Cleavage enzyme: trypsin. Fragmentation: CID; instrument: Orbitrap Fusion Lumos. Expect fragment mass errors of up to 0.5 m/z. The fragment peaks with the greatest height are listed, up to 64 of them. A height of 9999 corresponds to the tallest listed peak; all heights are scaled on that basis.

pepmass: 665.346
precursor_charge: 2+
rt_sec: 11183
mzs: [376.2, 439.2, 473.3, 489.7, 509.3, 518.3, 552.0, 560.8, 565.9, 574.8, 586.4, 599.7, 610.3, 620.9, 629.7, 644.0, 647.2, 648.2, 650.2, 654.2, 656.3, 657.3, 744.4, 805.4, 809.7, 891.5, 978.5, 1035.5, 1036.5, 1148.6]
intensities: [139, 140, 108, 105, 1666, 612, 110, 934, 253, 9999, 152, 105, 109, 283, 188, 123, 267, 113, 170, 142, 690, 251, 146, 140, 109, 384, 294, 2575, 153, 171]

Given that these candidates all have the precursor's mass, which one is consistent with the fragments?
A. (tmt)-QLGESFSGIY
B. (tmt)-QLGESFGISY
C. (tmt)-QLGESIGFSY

A; (tmt)-QLGESFSGIY. Matched b and y fragment ions: 8 for A, 6 for B and 5 for C.

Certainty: confident, 99%
Peak labels: 439.2 -> y4, 744.4 -> b5, 891.5 -> b6, 978.5 -> b7, 1035.5 -> b8, 1036.5 -> b8 isotope, 1148.6 -> b9